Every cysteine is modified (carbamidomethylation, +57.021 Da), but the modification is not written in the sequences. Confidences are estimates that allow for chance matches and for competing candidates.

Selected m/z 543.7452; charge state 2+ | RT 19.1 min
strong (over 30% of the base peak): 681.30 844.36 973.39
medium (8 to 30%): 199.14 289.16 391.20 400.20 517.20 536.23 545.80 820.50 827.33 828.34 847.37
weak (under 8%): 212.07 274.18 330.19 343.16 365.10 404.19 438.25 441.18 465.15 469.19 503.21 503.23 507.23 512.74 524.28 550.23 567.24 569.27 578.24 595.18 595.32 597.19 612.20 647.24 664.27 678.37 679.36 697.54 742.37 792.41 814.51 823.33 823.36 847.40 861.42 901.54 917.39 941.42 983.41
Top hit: LEYNYDNR (0.99)
Modifications: none | Elemental formula: C47H67N13O17 | Precursor mass error: -1.8 ppm | Matched intensity: 46% | Bonds covered: 6 of 7 | Organism: Flavobacterium johnsoniae | Neutral mass: 1085.476 Da
Fragment assignments:
844.36 y6+
973.39 y7+
681.30 y5+
289.16 y2+
827.33 y6-NH3+
567.24 y4+
550.23 y4-NH3+
664.27 y5-NH3+
503.21 b4-NH3+
404.19 y3+
441.18 YNY internal

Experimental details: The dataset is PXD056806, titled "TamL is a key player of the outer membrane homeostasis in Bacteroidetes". Species of origin: Flavobacterium johnsoniae. Sample details: medium: CYE medium. Protein cleavage by trypsin. Instrument: timsTOF Pro.